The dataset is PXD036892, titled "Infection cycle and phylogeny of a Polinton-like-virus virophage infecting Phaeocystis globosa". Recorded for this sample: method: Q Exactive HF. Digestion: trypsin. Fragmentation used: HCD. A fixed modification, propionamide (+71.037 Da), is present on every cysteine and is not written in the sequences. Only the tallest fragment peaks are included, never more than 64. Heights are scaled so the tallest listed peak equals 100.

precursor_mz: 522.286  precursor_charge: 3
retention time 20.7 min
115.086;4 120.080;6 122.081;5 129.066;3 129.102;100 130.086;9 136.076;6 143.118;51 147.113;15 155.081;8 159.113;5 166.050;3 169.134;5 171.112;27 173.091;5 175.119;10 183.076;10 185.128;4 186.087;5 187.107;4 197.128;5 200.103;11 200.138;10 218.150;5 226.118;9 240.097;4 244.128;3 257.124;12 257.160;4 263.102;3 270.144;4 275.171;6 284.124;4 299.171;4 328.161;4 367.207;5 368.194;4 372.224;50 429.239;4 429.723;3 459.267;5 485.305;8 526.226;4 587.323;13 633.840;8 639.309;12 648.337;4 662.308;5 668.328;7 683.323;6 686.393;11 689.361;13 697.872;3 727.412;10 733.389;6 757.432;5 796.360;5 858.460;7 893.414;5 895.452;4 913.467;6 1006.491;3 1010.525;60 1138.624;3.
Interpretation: VAQGAKPGEGGQLPGAK (confidence 99%)
Modifications: none
Elemental formula: C67H113N21O22
Monoisotopic mass: 1563.8369 Da
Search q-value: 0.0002
Observed mass: 1563.836 Da
Identified fragments: 147.113 = y1+, 218.150 = y2+, 275.171 = y3+, 372.224 = y4+, 485.305 = y5+, 727.412 = y8+, 913.467 = y10+, 1010.525 = y11+, 1138.624 = y12+, 633.840 = y14++, 697.872 = y15++, 733.389 = y16++, 171.112 = b2+, 299.171 = b3+, 129.102 = y1-H2O+, 130.086 = y1-NH3+, 200.138 = y2-H2O+, 257.160 = y3-H2O+, 689.361 = y15-NH3++, 143.118 = a2+, 129.066 = int(GA), 155.081 = int(PG), 186.087 = int(QG), 200.103 = int(AQ), 226.118 = int(PGA), 257.124 = int(AQG), 284.124 = int(PGE), 328.161 = int(AQGA), 526.226 = int(PGEGGQ)